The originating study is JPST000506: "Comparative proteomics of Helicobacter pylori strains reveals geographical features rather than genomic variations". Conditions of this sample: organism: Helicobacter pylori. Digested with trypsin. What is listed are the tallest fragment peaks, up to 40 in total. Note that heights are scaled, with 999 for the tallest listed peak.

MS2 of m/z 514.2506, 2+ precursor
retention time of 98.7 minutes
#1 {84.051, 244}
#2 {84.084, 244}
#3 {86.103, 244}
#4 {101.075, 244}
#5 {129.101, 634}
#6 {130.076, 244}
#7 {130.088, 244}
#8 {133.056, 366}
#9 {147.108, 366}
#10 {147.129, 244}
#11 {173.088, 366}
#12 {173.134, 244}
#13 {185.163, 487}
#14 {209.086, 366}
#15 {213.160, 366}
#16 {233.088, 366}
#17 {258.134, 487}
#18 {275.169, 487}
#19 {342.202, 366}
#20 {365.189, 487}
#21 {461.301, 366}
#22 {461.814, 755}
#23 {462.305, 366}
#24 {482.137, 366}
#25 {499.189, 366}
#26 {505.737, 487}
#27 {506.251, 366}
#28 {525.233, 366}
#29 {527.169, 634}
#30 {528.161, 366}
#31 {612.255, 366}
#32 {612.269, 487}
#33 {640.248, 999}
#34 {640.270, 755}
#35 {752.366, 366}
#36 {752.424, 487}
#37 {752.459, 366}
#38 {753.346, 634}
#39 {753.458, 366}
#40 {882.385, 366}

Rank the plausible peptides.
DC(+57.02)NHLLQK
Conf.: 99%
Alternatives: none found

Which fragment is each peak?
y1-H2O: 129.101
y1-NH3: 130.088
y1: 147.108
y2-NH3: 258.134
y2: 275.169
int(NHL): 365.189
parent-NH3++: 505.737
b4: 527.169
a5: 612.255
b5: 640.248
y6: 752.424
b6: 753.346